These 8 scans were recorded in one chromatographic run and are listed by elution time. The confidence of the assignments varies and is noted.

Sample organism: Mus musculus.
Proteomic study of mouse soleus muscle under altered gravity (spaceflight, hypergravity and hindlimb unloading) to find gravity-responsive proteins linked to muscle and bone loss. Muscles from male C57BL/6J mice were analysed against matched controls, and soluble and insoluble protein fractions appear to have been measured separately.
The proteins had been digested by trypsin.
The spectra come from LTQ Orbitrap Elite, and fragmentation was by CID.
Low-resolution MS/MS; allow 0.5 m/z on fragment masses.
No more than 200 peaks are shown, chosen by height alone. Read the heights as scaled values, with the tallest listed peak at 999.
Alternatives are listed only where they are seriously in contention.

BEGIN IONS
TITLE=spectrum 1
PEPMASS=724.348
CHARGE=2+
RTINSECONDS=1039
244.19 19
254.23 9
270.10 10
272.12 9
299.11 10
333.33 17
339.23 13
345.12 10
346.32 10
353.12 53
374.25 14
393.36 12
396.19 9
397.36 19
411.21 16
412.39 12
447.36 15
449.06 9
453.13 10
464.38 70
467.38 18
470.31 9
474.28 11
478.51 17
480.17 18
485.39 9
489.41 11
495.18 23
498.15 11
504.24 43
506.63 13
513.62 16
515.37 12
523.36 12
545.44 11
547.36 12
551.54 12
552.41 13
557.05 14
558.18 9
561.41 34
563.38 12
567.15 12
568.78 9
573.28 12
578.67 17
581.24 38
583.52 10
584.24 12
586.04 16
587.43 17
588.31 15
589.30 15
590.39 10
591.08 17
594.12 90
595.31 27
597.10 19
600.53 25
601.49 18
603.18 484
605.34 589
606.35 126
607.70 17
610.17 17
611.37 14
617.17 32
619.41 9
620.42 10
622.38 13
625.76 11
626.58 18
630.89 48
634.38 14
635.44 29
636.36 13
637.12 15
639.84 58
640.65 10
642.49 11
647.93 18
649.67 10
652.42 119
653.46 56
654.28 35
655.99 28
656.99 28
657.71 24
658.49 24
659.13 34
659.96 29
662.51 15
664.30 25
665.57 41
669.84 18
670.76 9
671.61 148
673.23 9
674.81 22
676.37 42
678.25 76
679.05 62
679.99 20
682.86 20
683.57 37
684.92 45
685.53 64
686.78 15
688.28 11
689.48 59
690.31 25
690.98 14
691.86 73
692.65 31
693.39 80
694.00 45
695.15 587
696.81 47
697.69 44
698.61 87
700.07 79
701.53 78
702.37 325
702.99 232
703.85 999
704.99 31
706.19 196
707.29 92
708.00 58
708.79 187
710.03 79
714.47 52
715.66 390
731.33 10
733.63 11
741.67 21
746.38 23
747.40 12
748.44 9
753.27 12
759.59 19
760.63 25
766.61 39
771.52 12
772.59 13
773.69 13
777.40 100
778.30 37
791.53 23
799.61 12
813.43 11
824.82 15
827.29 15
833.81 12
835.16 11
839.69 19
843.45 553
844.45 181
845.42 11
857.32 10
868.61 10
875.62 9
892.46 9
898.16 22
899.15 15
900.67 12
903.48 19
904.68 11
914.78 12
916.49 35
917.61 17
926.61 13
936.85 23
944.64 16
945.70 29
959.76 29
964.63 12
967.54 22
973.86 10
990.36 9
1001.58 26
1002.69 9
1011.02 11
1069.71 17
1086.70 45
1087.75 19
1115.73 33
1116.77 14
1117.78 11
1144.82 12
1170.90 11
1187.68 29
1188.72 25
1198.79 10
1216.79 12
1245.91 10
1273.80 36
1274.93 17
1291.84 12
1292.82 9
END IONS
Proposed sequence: [Carbamidomethyl]-GETGLRGDTGNTGR, probability 60% / GE[Carbamidomethyl]TGLRGDTGNTGR, probability 15%
These differ only in where the modification sits.
Explained peaks, taking the likeliest candidate: 605.34 is y6, 843.45 is b8, 603.18 is y12^2, 715.66 is precursor-H2O^2, 844.45 is b8 iso1, 671.61 is b6, 606.35 is y6 iso1, 777.40 is y8, 594.12 is y12-H2O^2, 504.24 is y5, 778.30 is y8 iso1, 1273.80 is b13, 1115.73 is b11, 1187.68 is y12-NH3, 1001.58 is b10, 1188.72 is y12-NH3 iso1, 1274.93 is b13 iso1, 1116.77 is b11 iso1, 1002.69 is b10 iso1

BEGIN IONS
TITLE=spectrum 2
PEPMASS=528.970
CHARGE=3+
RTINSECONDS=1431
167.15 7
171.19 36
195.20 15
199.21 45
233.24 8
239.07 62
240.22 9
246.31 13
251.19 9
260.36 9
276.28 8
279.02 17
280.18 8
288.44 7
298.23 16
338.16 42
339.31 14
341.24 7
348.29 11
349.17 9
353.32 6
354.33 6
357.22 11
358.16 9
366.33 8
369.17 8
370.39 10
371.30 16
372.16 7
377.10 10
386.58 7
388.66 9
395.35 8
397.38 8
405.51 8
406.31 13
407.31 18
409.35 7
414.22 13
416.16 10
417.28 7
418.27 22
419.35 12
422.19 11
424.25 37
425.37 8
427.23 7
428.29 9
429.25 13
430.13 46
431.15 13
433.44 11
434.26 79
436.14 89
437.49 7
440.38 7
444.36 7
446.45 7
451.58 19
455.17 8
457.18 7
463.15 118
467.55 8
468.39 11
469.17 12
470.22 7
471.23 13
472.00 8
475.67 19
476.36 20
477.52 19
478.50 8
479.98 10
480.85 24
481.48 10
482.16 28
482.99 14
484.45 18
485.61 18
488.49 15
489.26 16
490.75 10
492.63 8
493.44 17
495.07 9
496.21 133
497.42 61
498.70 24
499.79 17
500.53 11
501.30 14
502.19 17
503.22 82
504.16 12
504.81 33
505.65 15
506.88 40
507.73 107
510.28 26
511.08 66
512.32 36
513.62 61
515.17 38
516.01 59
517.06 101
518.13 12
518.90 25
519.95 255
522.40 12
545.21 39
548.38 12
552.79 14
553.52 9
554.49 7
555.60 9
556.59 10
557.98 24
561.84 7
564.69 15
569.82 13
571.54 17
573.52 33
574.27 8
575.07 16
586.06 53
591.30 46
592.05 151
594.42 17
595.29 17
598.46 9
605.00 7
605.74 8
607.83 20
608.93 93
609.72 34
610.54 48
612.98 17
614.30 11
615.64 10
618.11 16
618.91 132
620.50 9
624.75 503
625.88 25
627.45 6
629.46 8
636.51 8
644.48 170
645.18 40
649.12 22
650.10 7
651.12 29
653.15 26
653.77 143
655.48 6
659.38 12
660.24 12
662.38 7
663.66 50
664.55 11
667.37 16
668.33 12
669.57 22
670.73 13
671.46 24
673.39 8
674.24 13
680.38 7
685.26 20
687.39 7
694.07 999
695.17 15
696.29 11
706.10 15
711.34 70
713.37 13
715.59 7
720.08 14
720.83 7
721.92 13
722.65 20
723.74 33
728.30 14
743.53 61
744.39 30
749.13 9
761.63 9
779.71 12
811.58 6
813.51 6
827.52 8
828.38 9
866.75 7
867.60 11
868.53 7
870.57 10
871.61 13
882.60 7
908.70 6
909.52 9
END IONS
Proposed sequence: VVVAADK[Carbamidomethyl]AKEQELK, probability 20% / VVVAADKAK[Carbamidomethyl]EQELK, probability 20% / VVVAADKAKE[Carbamidomethyl]QELK, probability 20% / VVVAAD[Carbamidomethyl]KAKEQELK, probability 10%
These differ only in where the modification sits.
Explained peaks, taking the likeliest candidate: 694.07 is y12^2, 644.48 is y11^2, 496.21 is y13^3, 463.15 is y12^3, 517.06 is y4, 608.93 is y10^2, 743.53 is y13^2, 516.01 is y8^2, 199.21 is b2, 171.19 is a2, 573.52 is y9^2, 518.13 is y4 iso1

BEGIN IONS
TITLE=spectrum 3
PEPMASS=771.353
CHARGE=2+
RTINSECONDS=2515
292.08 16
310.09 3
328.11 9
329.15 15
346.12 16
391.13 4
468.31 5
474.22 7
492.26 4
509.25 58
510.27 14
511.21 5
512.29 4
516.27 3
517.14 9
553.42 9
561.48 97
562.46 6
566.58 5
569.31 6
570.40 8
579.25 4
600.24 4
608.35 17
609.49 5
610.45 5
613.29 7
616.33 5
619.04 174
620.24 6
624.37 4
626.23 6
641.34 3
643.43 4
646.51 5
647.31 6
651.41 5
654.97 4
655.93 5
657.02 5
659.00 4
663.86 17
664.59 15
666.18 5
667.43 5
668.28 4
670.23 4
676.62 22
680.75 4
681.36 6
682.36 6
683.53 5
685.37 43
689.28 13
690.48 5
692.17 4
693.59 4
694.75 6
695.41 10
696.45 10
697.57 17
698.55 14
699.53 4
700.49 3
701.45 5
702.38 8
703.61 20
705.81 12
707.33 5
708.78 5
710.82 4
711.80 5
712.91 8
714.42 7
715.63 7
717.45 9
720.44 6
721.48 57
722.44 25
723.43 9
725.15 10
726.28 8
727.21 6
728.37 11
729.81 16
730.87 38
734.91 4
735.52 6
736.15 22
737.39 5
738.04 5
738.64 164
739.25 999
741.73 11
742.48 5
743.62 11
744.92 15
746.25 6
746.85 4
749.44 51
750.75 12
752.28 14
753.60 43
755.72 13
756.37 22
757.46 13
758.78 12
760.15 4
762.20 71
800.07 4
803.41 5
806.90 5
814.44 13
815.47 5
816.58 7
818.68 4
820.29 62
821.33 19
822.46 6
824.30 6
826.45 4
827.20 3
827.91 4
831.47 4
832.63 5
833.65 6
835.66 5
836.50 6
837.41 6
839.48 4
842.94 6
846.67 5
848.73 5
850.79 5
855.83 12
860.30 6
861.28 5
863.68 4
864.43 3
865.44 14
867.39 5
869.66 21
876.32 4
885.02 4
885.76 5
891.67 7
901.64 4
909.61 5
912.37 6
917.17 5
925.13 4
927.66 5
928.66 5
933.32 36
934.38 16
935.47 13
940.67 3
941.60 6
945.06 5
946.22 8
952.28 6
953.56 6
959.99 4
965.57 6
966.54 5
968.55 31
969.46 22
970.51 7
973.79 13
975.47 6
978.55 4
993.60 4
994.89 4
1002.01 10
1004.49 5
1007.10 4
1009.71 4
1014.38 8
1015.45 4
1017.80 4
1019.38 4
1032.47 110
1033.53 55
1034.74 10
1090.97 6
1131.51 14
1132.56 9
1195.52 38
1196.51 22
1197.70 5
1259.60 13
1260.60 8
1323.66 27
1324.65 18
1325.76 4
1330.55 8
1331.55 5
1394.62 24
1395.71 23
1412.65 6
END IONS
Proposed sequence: [Carbamyl]-M[Oxidation]DDREDLVYQAK, probability 75%
Explained peaks: 619.04 is y10^2, 561.48 is y9^2, 509.25 is y4, 721.48 is y6, 722.44 is y6 iso1, 676.62 is y11^2, 510.27 is y4 iso1

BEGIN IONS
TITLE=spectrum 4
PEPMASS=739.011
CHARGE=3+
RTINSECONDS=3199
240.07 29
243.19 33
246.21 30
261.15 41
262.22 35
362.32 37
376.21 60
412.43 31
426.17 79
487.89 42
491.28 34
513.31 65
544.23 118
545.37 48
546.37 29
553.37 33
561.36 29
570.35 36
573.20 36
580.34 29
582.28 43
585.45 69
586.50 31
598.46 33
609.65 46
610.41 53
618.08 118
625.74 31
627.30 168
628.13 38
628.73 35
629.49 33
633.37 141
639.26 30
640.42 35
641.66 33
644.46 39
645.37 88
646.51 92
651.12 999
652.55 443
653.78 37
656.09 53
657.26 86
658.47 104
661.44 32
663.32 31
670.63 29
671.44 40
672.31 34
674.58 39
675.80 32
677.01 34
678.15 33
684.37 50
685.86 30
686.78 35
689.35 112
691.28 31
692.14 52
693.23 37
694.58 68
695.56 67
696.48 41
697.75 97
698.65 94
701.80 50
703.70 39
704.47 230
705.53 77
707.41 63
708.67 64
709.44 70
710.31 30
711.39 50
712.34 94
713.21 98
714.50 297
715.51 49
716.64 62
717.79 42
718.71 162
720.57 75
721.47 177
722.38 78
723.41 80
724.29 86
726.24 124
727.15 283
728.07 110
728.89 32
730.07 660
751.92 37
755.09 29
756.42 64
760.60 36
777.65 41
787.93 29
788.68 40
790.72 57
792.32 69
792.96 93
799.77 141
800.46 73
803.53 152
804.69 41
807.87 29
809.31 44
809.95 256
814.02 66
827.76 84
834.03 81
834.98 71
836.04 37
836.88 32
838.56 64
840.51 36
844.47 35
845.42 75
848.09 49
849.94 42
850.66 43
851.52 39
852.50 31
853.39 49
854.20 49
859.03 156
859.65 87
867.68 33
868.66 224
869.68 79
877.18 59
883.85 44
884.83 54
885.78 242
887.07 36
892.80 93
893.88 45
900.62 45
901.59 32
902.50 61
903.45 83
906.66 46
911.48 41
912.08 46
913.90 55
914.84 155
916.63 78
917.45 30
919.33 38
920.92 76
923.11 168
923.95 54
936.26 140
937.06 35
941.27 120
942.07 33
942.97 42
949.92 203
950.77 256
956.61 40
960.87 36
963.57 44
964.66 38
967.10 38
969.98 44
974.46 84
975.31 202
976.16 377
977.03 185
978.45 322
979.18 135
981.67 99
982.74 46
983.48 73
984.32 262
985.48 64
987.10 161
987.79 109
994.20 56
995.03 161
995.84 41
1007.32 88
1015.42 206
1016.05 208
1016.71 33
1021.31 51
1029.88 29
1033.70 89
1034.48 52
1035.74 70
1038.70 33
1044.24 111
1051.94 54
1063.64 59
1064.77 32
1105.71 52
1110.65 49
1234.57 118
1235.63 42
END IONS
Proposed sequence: unidentified

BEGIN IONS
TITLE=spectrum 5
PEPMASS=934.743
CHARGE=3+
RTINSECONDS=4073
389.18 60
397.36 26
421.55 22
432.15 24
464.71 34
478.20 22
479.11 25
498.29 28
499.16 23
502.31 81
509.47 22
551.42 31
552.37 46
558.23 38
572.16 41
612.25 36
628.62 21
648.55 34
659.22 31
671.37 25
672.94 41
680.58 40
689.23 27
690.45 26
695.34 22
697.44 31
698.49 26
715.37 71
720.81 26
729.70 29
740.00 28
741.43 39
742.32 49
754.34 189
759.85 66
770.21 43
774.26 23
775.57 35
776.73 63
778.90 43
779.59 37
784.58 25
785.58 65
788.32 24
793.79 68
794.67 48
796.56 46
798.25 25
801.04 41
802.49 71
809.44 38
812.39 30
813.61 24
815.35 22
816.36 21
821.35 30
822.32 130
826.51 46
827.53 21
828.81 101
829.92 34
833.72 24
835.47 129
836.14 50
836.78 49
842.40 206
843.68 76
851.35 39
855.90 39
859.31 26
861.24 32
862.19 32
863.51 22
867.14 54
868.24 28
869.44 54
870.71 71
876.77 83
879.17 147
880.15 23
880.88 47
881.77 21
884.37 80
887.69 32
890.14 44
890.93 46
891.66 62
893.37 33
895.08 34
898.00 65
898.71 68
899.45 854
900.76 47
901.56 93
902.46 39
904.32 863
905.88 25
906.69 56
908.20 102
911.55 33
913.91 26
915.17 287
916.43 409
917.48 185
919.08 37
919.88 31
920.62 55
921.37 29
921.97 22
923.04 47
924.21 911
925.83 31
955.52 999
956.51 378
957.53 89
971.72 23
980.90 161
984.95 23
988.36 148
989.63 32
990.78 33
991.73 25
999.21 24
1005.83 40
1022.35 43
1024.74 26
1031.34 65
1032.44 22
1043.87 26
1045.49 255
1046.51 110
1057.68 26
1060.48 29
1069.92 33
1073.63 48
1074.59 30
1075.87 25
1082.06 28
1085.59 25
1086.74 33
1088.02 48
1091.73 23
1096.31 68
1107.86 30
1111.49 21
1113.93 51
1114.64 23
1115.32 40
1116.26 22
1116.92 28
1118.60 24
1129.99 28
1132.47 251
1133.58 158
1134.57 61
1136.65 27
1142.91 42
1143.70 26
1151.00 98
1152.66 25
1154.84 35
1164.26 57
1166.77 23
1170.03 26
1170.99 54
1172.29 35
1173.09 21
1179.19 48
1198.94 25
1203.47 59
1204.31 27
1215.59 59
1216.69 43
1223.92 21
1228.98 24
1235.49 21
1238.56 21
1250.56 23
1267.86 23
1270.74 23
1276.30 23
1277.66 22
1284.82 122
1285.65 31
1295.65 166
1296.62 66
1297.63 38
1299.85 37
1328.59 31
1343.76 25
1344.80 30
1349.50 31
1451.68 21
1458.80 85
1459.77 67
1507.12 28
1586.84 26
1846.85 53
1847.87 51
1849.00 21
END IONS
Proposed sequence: TREDGPWIPYQ[Deamidated]YYSGSC[Carbamidomethyl]ENTYSK, probability 65% / TREDGPWIPYQYYSGSC[Carbamidomethyl]ENTYSK isolated at M+1, probability 15%
Deamidation and a 13C precursor both add about 1 Da.
Explained peaks, taking the likeliest candidate: 955.52 is b8, 924.21 is y15^2, 956.51 is b8 iso1, 1045.49 is y9, 1132.47 is y10, 842.40 is b7, 754.34 is b12^2, 1295.65 is y11, 980.90 is y16^2, 1133.58 is y10 iso1, 988.36 is y8, 1046.51 is y9 iso1, 908.20 is b15^2, 1151.00 is y19^2, 901.56 is y7, 1458.80 is y12, 502.31 is b4, 884.37 is y7-NH3, 1459.77 is y12 iso1, 1296.62 is y11 iso1, 1215.59 is b10, 1216.69 is b10 iso1, 741.43 is y6, 902.46 is y7 iso1, 498.29 is y4, 397.36 is y3

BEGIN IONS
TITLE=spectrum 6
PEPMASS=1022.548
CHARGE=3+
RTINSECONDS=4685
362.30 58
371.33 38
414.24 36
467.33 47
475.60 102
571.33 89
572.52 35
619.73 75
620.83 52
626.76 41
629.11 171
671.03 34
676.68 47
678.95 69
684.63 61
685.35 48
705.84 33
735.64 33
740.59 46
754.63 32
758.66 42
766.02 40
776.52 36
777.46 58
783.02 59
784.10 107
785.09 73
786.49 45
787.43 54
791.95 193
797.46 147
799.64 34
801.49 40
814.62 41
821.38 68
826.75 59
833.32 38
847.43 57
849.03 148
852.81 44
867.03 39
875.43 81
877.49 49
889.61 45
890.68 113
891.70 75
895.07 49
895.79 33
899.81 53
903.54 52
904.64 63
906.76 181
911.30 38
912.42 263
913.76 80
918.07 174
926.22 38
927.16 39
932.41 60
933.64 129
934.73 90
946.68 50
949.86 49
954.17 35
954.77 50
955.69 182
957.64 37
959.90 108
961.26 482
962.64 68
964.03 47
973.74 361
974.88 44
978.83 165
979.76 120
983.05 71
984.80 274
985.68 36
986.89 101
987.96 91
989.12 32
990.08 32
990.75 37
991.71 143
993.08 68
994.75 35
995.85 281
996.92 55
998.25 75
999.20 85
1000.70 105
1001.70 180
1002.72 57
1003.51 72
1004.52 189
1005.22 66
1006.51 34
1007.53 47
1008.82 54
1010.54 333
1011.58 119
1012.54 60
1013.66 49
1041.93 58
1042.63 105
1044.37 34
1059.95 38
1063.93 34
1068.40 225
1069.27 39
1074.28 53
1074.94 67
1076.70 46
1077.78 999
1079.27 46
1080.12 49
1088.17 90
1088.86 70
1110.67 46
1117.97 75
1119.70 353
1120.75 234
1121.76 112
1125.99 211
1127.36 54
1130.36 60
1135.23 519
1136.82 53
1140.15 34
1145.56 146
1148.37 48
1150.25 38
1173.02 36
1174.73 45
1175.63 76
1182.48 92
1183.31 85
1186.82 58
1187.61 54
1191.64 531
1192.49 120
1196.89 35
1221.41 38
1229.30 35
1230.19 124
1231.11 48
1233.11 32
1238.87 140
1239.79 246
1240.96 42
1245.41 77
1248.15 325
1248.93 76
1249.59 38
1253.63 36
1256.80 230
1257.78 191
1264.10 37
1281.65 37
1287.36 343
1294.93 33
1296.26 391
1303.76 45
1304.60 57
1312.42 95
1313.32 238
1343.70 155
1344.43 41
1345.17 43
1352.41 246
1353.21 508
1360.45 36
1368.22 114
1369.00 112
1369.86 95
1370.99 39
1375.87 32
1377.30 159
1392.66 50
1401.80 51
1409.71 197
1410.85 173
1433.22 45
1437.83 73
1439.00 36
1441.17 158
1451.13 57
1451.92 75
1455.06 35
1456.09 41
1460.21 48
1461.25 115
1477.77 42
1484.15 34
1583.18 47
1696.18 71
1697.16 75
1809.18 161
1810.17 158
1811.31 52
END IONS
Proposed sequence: IAEQELLDASERVQ[Deamidated]LLHTQNTSLINTK, probability 55% / IAEQELLDASERVQLLHTQN[Deamidated]TSLINTK, probability 10%
These differ only in where the modification sits.
Explained peaks, taking the likeliest candidate: 1077.78 is y19^2, 1191.64 is y21^2, 1135.23 is y20^2, 1353.21 is b24^2, 961.26 is y25^3, 1296.26 is b23^2, 973.74 is b17^2 or b26^3, 1119.70 is y10, 1287.36 is b23-H2O^2, 1248.15 is y22^2, 912.42 is b8, 1120.75 is y10 iso1, 1256.80 is y11, 1409.71 is b25^2, 1257.78 is y11 iso1, 1001.70 is y9-NH3, 629.11 is y11^2, 1441.17 is y25^2, 849.03 is b15^2, 797.46 is b7, 1145.56 is b20^2, 890.68 is y8, 1000.70 is y9-H2O, 475.60 is y4, 891.70 is y8 iso1, 362.30 is y3, 1002.72 is y9-NH3 iso1, 776.52 is y7

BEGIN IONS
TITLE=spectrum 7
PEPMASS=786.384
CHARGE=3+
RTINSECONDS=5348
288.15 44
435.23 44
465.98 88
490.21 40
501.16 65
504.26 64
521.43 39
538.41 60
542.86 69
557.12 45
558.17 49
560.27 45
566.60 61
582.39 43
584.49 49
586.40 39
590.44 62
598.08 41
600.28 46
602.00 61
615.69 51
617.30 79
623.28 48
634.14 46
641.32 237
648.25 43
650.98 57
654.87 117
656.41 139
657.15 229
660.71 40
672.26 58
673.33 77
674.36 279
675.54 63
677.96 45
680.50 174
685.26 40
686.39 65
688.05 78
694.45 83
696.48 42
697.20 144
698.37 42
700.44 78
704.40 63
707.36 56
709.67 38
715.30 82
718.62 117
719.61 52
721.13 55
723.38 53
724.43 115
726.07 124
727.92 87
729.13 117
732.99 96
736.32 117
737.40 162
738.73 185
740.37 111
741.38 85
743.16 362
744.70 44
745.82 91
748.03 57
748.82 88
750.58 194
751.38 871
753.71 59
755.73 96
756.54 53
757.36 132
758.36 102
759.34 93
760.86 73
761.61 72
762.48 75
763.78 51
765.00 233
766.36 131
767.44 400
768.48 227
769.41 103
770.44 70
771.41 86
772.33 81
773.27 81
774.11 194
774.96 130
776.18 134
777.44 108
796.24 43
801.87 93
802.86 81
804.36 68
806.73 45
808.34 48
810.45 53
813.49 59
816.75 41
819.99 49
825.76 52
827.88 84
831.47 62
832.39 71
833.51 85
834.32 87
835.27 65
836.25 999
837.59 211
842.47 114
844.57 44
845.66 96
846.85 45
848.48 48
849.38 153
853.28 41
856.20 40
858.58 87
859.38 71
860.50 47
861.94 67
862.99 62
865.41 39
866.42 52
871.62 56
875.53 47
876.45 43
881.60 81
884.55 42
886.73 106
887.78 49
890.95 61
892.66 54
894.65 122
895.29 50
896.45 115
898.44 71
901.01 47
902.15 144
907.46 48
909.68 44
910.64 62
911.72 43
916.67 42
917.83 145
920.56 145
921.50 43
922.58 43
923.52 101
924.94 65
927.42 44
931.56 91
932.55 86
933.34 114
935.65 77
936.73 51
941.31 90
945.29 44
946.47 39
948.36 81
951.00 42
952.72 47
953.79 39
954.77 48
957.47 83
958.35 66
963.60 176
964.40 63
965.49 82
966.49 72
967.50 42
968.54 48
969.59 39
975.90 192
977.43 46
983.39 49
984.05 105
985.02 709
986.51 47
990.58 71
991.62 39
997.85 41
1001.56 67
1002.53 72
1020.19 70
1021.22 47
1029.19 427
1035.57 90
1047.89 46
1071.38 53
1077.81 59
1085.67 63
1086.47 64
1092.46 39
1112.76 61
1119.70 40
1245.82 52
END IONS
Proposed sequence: N[Deamidated]ANPNEYEKIAFQYGITDLR, probability 50% / NAN[Deamidated]PNEYEKIAFQYGITDLR, probability 30% / NANPN[Deamidated]EYEKIAFQYGITDLR, probability 15%
These differ only in where the modification sits.
Explained peaks, taking the likeliest candidate: 1029.19 is y17^2, 674.36 is y6, 641.32 is b6, 837.59 is y7, 697.20 is b12^2, 656.41 is y6-H2O, 842.47 is b14^2, 933.34 is b8, 777.44 is y13^2, 923.52 is y15^2, 1035.57 is b18^2, 965.49 is y8, 804.36 is b7, 504.26 is y4, 675.54 is y6 iso1

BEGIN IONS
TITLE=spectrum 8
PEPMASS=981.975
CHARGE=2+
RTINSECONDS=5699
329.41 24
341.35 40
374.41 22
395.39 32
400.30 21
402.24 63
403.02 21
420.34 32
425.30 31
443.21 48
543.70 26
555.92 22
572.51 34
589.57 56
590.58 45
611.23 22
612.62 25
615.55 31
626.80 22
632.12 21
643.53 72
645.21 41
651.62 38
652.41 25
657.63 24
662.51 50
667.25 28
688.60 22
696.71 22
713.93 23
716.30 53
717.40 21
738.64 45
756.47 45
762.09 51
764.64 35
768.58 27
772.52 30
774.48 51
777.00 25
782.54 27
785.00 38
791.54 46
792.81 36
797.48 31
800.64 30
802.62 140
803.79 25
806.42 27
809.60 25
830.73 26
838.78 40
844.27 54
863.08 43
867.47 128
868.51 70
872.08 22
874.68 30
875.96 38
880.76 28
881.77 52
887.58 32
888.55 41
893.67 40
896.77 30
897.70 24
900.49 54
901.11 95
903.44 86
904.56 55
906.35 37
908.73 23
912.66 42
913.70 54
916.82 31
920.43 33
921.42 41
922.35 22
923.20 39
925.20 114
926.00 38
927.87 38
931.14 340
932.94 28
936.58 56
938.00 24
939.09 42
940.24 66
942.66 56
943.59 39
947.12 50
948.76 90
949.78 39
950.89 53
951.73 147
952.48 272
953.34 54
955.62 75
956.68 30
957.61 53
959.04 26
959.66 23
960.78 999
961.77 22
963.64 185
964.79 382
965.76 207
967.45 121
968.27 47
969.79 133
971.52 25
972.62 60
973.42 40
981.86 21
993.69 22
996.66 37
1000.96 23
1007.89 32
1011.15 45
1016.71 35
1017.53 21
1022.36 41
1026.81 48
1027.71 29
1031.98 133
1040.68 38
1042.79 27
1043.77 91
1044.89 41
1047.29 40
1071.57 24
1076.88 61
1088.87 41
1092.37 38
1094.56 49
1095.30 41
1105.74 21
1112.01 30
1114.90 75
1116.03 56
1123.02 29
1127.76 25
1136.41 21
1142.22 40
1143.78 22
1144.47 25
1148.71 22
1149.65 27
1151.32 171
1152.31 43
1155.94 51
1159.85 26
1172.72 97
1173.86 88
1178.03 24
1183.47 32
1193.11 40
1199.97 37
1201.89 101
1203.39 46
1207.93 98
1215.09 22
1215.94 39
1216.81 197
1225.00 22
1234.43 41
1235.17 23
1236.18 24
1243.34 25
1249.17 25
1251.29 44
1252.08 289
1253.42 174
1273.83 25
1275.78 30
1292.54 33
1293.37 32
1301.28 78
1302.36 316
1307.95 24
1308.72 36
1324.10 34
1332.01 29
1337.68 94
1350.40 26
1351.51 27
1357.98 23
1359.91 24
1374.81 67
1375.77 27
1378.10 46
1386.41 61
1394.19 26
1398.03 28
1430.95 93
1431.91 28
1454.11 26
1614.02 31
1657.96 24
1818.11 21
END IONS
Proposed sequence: [Carbamyl]-C[Carbamidomethyl]SELEEELKNVTNNLK, probability 30%
Explained peaks: 802.62 is y7, 1172.72 is y10, 1430.95 is y12, 1043.77 is y9, 1173.86 is y10 iso1, 903.44 is b7-NH3, 1374.81 is b11, 402.24 is b3-H2O, 589.57 is y5, 904.56 is b7-NH3 iso1, 662.51 is b5, 791.54 is b6, 912.66 is y8-H2O, 1044.89 is y9 iso1, 920.43 is b7, 420.34 is b3, 1275.78 is b10, 1431.91 is y12 iso1, 1375.77 is b11 iso1, 803.79 is y7 iso1, 374.41 is y3, 688.60 is y6